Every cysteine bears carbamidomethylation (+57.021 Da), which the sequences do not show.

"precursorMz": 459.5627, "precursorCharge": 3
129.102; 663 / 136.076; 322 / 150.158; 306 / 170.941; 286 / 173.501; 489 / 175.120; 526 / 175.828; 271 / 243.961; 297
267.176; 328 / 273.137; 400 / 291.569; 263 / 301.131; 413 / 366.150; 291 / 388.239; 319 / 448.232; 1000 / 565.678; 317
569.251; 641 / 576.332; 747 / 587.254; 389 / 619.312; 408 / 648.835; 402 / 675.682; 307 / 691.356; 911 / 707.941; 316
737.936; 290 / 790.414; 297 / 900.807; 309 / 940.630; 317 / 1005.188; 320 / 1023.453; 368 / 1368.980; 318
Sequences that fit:
#1 HYQGTVDKLCR, probability 0.99
Mods: only the fixed ones | Elemental formula: C58H93N19O18S | Monoisotopic mass: 1375.6667 Da | Organism: Mus musculus | Observed mass: 1375.666 Da | Order not shown by the fragments: H1-Y2, Q3-T5, L9-C10
Ions assigned: 136.076 = immonium Y, 175.120 = y1, 273.137 = a2, 301.131 = b2, 448.232 = y3, 569.251 = b5-H2O, 576.332 = y4, 587.254 = b5, 691.356 = y5, 790.414 = y6

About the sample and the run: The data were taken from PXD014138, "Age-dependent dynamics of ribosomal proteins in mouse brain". Source organism: Mus musculus. Experimental condition: strain: CD-1 IGS. Proteins were subjected to digestion with trypsin. What were the spectra measured on? Orbitrap Fusion.